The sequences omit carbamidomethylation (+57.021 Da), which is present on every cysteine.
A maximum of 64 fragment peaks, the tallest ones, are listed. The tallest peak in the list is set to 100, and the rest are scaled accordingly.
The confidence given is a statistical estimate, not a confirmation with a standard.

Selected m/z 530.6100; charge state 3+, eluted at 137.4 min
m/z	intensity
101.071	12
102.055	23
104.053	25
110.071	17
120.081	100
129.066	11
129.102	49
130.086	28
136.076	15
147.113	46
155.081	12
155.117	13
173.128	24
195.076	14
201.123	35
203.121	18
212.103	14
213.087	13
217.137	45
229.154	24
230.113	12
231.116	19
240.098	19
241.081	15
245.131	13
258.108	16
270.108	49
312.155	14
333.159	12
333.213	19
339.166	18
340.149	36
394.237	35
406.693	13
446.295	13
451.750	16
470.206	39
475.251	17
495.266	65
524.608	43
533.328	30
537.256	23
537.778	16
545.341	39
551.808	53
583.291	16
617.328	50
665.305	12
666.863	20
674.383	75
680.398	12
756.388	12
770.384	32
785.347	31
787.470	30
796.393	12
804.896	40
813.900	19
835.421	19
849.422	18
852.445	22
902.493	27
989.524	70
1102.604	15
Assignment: QEVMISDLEERLK (very high, 99%)
Chemical formula: C67H116N18O24S | Error: -3.1 ppm | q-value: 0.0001 | Protein: Myosin-10 (MYH10, P35580) | Residues: 1032-1044 | Protein's organism: Homo sapiens | Order not shown by the fragments: Q1-E2, E10-L12
Matched peaks: y5 (674.383), y8 (989.524), y8++ (495.266), y9++ (551.808), y10++ (617.328), y1-H2O (129.102), y1 (147.113), int MI-CO (217.137), precursor-H2O+++ (524.608), b4-H2O (470.206), y4 (545.341), b3-NH3 (340.149), int IS (201.123), y6++ (394.237), b7-H2O (785.347), y6 (787.470), y1-NH3 (130.086), y7 (902.493), M immonium (104.053), int IS-CO (173.128), E immonium (102.055), y11++ (666.863), int VM (231.116), b2-H2O (240.098), int VM-CO (203.121), b3-H2O (339.166), y7++ (451.750), b2 (258.108), b5-H2O (583.291), b2-NH3 (241.081), y9 (1102.604), int MI (245.131), a1 (101.071), a2 (230.113)

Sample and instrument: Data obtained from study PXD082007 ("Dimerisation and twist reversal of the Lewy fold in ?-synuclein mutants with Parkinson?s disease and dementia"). In terms of species, the sample is from Homo sapiens. The sample: material: brain; extract: sarkosyl-insoluble fraction; method: label-free LC-MS/MS, Q Exactive Plus. The peptides result from digestion with trypsin. Fragmentation by HCD.